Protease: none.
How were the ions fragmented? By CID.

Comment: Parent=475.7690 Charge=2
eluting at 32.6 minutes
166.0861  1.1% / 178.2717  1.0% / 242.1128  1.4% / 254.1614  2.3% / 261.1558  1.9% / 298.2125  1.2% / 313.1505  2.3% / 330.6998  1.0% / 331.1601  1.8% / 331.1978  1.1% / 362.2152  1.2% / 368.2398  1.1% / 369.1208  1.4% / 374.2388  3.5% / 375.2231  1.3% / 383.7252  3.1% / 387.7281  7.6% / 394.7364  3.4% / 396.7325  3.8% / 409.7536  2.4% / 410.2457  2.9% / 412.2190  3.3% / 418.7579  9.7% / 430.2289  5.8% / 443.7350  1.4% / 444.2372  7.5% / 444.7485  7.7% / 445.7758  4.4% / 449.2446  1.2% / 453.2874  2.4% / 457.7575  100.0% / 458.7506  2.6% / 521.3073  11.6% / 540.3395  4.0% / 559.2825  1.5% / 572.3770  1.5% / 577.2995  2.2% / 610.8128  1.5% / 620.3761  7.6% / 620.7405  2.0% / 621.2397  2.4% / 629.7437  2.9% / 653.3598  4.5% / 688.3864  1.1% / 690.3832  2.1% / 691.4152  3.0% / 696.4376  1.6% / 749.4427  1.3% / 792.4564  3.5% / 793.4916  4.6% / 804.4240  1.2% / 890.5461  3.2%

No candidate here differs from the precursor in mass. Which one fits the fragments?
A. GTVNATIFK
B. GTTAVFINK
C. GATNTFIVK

Best fit: B

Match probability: 0.99
Annotation:
- 261.1558: y2
- 374.2388: y3
- 521.3073: y4
- 620.3761: y5
- 691.4152: y6
- 792.4564: y7
- 396.7325: y7(2+)
- 331.1601: b4
- 430.2289: b5
- 577.2995: b6
- 690.3832: b7
- 804.4240: b8
- 387.7281: y7-H2O(2+)
- 242.1128: b3-H2O
- 313.1505: b4-H2O
- 412.2190: b5-H2O
- 559.2825: b6-H2O